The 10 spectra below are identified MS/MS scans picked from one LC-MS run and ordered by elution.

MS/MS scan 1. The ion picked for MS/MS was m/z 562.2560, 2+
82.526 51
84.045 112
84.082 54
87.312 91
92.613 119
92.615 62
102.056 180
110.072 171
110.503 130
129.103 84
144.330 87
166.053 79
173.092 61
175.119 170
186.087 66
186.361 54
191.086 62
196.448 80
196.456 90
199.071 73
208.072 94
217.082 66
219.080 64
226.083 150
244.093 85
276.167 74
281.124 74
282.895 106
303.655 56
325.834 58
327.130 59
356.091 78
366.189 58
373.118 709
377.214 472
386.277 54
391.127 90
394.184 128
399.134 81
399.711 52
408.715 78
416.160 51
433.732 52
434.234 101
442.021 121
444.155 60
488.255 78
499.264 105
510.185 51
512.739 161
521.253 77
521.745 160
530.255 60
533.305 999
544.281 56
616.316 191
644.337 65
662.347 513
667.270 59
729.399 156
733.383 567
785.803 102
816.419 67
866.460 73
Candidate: ENM[+15.9949]AEGVTTR
ID confidence: 99%
Fragment assignments: y1 +R 175.12; y2 +T 276.17; y3 +T 377.21; y5 +GV 533.31; y6 +E 662.35; y7 +A 733.38; b2 +EN 244.09; b3 +M[+15.9949] 391.13; y6-H2O 644.34; y8-CH4SO 816.42; b2-H2O 226.08; b3-CH4SO 327.13; b3-H2O 373.12; b4-H2O 444.16; a1 102.06; precursor-CH4SO++ 530.26; internal M[+15.9949]A-CO 191.09; internal M[+15.9949]A 219.08; Imm-E-H2O 84.05
Likely co-fragmented peptide: ANAHIQGGAQR/2 at m/z 561.79, with b2 186.09; b4 394.18; y5 488.26; y6 616.32; y7 729.40; y8 866.46

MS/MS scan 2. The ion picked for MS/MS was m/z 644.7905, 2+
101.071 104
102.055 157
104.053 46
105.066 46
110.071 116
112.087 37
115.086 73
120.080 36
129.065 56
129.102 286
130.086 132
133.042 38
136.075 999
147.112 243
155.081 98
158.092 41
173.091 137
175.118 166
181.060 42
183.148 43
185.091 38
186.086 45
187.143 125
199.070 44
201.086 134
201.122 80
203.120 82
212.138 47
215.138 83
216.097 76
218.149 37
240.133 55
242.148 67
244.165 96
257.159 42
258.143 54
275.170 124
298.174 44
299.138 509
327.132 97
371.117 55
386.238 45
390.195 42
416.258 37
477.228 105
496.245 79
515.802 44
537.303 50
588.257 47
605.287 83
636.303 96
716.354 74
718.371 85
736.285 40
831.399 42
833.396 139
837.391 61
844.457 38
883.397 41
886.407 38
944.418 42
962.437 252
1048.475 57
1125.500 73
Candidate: YYEDIQSDGAK
ID confidence: 99%
Fragment assignments: y1 +K 147.11; y2 +A 218.15; y3 +G 275.17; y4 +D 390.20; y5 +S 477.23; y6 +Q 605.29; y7 +I 718.37; y8 +D 833.40; y9 +E 962.44; y10 +Y 1125.50; b2 +YY 327.13; y1-H2O 129.10; y1-NH3 130.09; y2-NH3 201.12; y3-H2O 257.16; y3-NH3 258.14; y6-NH3 588.26; y9-H2O 944.42; a2 299.14; internal GA 129.07; internal QS 216.10; internal IQ 242.15; Imm-Q 101.07; Imm-E 102.06; Imm-Y 136.08

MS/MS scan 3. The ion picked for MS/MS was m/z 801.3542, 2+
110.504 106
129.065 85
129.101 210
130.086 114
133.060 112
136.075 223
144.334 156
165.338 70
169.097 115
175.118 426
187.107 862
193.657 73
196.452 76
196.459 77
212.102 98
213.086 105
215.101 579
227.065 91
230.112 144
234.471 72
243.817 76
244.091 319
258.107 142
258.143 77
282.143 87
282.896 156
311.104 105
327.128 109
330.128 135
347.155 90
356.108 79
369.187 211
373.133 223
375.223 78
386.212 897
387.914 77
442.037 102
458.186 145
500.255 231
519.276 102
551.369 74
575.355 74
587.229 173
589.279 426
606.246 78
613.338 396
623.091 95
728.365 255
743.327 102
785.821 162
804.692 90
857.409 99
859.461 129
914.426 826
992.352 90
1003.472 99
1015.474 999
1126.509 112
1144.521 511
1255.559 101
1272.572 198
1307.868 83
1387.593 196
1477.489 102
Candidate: DVDQETGEDLNPNR
ID confidence: 99%
Fragment assignments: y1 +R 175.12; y3 +PN 386.21; y4 +N 500.26; y5 +L 613.34; y6 +D 728.37; y7 +E 857.41; y8 +G 914.43; y9 +T 1015.47; y10 +E 1144.52; y11 +Q 1272.57; y12 +D 1387.59; b2 +DV 215.10; b3 +D 330.13; b4 +Q 458.19; b5 +E 587.23; y3-NH3 369.19; y10-H2O 1126.51; y11-NH3 1255.56; a2 187.11; internal NP 212.10; internal QE-CO 230.11; internal DQ 244.09; internal QE 258.11; internal DQE 373.13

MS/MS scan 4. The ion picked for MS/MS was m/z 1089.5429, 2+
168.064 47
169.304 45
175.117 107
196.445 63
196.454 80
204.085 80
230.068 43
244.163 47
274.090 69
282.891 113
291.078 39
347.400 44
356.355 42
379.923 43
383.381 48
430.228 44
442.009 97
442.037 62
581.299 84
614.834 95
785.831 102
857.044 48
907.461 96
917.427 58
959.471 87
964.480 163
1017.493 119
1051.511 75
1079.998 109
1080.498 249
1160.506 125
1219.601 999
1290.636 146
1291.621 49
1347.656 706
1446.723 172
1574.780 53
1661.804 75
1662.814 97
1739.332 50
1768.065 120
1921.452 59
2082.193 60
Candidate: LSTQSSQVGAPASGPASAGTFTR
ID confidence: 99%
Fragment assignments: y1 +R 175.12; y5 581.30; y9 907.46; y10 +G 964.48; y11 +S 1051.51; y13 +PA 1219.60; y14 +A 1290.64; y15 +G 1347.66; y16 +V 1446.72; y17 +Q 1574.78; y18 +S 1661.80; b4 430.23; b10 959.47; y18 iso1 1662.81

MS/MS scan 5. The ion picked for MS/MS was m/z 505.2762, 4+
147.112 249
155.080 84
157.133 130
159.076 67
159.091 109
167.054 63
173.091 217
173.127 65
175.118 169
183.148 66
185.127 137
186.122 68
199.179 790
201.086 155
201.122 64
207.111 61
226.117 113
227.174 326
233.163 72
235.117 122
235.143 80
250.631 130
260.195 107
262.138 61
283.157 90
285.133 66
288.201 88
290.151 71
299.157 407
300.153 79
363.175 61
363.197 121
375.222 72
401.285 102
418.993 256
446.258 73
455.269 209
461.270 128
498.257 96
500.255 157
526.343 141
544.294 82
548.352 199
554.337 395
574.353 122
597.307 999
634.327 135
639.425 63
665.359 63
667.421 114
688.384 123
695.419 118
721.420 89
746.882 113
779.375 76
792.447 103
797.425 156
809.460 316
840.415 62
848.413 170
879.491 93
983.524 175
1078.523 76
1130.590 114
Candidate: LLLADPQHFSVTVPHTSR
ID confidence: 99%
Fragment assignments: y1 +R 175.12; y3 +TS 363.20; y4 +H 500.26; y4++ 250.63; y5 +P 597.31; y5++ 299.16; y7 +TV 797.43; y9 +SV 983.52; y10 +F 1130.59; y11++ +H 634.33; y13++ +PQ 746.88; y13+++ 498.26; b2 +LL 227.17; y5-H2O++ 290.15; a2 199.18; internal LA-CO 157.13; internal VT-CO 173.13; internal LA 185.13; internal VT 201.12; internal PQ 226.12; internal PH 235.12; internal HF 285.13; internal LAD 300.15; internal PQH 363.18
Likely co-fragmented peptide: GKLEHASAFLSNLK/3 at m/z 505.62, with y1 147.11; b2 186.12; y2 260.20; y4 461.27; y5 574.35; y6 721.42; y8 879.49

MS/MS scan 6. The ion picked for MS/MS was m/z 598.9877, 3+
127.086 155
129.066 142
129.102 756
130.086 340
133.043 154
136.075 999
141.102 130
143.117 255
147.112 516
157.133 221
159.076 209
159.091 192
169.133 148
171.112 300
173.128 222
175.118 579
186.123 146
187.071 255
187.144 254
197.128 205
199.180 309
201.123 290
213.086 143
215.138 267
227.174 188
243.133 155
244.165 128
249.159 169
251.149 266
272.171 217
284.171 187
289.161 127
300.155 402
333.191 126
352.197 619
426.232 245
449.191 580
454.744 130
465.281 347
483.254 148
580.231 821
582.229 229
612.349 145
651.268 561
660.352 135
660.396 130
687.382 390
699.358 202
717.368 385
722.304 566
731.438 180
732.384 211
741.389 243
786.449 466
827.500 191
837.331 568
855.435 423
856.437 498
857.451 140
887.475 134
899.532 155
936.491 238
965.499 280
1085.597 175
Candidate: RLC[+57.0215]LSSLGGPDELLHK
ID confidence: 90%
Fragment assignments: y1 +K 147.11; y2 +H 284.17; y7++ 426.23; y8++ +G 454.74; y9 +G 965.50; y9++ 483.25; b6 717.37; b8 +LG 887.48; y1-H2O 129.10; y1-NH3 130.09; b2-NH3++ 127.09; b6-H2O 699.36; Imm-C(cam) 133.04
Likely co-fragmented peptide: LGEIVSPGLWK/2 at m/z 599.84, with b2 171.11; b3 300.16; y2 333.19; y6 687.38; y7 786.45; y8 899.53; y10 1085.60

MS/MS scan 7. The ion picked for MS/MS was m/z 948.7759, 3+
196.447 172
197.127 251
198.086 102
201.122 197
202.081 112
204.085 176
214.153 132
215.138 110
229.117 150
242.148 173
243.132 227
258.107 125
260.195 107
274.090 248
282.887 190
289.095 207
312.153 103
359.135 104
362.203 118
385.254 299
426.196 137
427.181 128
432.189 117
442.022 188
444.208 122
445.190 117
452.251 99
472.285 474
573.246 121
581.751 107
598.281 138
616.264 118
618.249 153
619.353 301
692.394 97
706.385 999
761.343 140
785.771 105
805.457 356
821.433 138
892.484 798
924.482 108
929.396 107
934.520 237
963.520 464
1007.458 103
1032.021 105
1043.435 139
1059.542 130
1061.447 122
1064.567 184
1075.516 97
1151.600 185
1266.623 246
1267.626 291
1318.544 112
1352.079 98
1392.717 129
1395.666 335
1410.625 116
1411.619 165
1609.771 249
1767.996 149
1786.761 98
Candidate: QIDSPGYNADTSSLEDSTASVSFSPIR
ID confidence: 99%
Fragment assignments: y3 +PIR 385.25; y4 +S 472.29; y5 +F 619.35; y6 +S 706.39; y7 +V 805.46; y8 +S 892.48; y9 +A 963.52; y10 +T 1064.57; y11 +S 1151.60; y12 +D 1266.62; y13 +E 1395.67; b2 +QI 242.15; b4 +DS 444.21; b6 +PG 598.28; b7 +Y 761.34; b10 +NAD 1061.45; b4-H2O 426.20; b4-NH3 427.18; b9-NH3 929.40; b10-H2O 1043.44; b13-H2O 1318.54; a2 214.15; internal SL 201.12; internal LE-CO 215.14; internal ID 229.12; internal LE 243.13; internal PGYN 432.19; internal SLED 445.19; internal PGYNAD 618.25; y12 iso1 1267.63
Likely co-fragmented peptide: C[+57.0215]QGC[+57.0215]DETIIEGDFIIK/2 at m/z 949.44, with y2 260.20; b2 289.10; y6 692.39; y7 821.43; y8 934.52; y12 1392.72; y14 1609.77

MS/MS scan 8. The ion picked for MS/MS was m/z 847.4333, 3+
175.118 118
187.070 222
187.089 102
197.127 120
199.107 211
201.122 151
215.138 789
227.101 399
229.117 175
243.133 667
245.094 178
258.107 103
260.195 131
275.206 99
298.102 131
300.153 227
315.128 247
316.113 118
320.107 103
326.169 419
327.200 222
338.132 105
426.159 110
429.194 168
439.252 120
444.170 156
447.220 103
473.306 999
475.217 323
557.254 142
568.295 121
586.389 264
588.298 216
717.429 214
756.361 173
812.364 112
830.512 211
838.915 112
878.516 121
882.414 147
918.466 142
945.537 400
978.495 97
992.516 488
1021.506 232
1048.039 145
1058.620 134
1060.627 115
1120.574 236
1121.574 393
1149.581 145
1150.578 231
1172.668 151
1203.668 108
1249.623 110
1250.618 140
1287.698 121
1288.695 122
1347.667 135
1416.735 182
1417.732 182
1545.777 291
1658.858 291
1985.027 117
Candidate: IEGEQPEVLEEDNLDLMLPTKK
ID confidence: 99%
Fragment assignments: y2 +KK 275.21; y4 +PT 473.31; y5 +L 586.39; y6 +M 717.43; y7 +L 830.51; y8 +D 945.54; y9 +L 1058.62; y10 +N 1172.67; y11 +D 1287.70; y12 +E 1416.74; y13 +E 1545.78; y14 +L 1658.86; y17++ +PEV 992.52; y20++ +GEQ 1149.58; b2 +IE 243.13; b3 +G 300.15; b4 +E 429.19; b5 +Q 557.25; b8 +PEV 882.41; y18-NH3++ 1048.04; a2 215.14; internal EG 187.07; internal PT 199.11; internal EV-CO 201.12; internal PE 227.10; internal EV 229.12; internal EQ 258.11; internal EGE-H2O 298.10; internal GEQ 315.13; internal EGE 316.11; internal PEV 326.17; internal PTK 327.20; internal PEVL 439.25; internal EGEQ 444.17; internal PEVLE 568.30; y11 iso1 1288.70; y12 iso1 1417.73

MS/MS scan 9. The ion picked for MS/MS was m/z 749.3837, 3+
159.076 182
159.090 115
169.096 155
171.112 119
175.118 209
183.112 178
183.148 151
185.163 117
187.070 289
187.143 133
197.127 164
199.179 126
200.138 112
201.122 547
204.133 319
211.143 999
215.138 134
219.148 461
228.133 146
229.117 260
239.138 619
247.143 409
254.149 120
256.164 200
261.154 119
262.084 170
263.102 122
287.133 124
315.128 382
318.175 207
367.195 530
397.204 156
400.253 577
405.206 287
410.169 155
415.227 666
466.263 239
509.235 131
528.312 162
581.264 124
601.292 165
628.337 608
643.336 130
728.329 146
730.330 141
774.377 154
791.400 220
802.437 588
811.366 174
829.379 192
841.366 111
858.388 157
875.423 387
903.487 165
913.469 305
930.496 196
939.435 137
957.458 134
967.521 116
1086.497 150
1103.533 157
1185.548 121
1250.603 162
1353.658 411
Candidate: AHEGSVFTLC[+57.0215]TLQGGGLLSGGGK
ID confidence: 90%
Fragment assignments: y2 +GK 204.13; y3 +G 261.15; y4 +G 318.18; y5 +S 405.21; y10 802.44; y11 +Q 930.50; b6 581.26; b7 +F 728.33; b8 +T 829.38; y11-NH3 913.47; b8-H2O 811.37

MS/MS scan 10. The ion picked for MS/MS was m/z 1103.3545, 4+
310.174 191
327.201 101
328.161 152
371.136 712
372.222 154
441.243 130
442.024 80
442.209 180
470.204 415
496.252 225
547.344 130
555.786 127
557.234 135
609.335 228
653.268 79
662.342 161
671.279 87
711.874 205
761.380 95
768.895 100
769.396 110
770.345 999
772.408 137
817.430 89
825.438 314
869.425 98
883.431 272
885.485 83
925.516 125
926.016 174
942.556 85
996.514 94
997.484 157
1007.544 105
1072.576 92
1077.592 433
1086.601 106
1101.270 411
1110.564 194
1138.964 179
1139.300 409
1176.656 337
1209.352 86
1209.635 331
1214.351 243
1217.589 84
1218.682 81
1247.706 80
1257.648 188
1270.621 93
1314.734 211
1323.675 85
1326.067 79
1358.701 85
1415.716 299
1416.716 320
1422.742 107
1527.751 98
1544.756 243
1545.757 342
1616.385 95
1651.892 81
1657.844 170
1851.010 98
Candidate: [-17.0265]-QMQVSNVLLLAPEGVRPLQVLEYPQFHQLALRPDSVLTK
ID confidence: 90%
Fragment assignments: y5 547.34; y16++ 925.52; y28+++ 1077.59; y29+++ +A 1101.27; y30+++ +L 1138.96; y31+++ +L 1176.66; y32+++ +L 1214.35; b3 +[-17.0265]-QMQ 371.14; b4 +V 470.20; b5 +S 557.23; b6 +N 671.28; b7 +V 770.35; b8 +L 883.43; b9 +L 996.51; b6-H2O 653.27; a4 442.21; internal NVL 327.20; y16++ iso1 926.02; y30+++ iso1 1139.30

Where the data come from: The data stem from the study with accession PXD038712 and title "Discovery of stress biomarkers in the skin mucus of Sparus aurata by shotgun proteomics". Organism of origin: Sparus aurata. Sample conditions: material: skin mucus; treatment: hypoxia. Protease for the digest: trypsin. These spectra were measured on Q Exactive.